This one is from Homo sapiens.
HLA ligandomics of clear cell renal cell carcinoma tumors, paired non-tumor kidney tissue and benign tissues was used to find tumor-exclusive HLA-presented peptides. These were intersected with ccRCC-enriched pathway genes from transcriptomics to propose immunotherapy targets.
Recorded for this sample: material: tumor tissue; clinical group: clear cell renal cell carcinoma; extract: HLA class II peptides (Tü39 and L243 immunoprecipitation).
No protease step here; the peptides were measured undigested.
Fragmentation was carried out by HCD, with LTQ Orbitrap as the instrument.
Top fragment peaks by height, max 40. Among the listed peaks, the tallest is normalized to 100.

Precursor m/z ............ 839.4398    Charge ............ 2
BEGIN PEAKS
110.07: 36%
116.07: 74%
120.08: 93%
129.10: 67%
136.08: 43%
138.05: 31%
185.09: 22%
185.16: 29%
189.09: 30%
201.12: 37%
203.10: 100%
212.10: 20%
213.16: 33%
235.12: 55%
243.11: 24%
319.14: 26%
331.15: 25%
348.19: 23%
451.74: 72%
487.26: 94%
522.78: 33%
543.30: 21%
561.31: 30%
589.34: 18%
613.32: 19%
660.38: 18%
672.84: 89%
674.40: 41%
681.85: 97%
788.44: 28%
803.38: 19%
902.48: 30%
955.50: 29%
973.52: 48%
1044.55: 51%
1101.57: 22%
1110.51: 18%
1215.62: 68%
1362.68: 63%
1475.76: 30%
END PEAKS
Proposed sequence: HPNIVINNAAGNFISP - almost certain, 99%
Modified residues: none
Chemical formula: C75H116N22O22
Precursor error: +0.9 ppm
Explained intensity: 85%
Backbone bonds with an ion: 12 of 15
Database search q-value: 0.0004
From protein: 2,4-dienoyl-CoA reductase [(3E)-enoyl-CoA-producing], mitochondrial (DECR1, Q16698)
Residues: 137-152
Observed mass: 1676.865 Da
Residues whose order the peaks leave open: H1-P2, N3-V5
Annotated peaks:
y1 116.07
y2 203.10
b2 235.12
b5 561.31
b6 674.40
b7 788.44
b8 902.48
b8^2 451.74
b9 973.52
b9^2 487.26
b10 1044.55
b10^2 522.78
b11 1101.57
b12 1215.62
b13 1362.68
b13^2 681.85
b14 1475.76
y2-18 185.09
b3-18 331.15
b5-18 543.30
b9-18 955.50
b13-18^2 672.84
internal IV-28 185.16
internal IS 201.12
internal PN 212.10
internal IV 213.16
internal AGN 243.11
internal GNF 319.14
internal FIS 348.19
imm H 110.07
imm F 120.08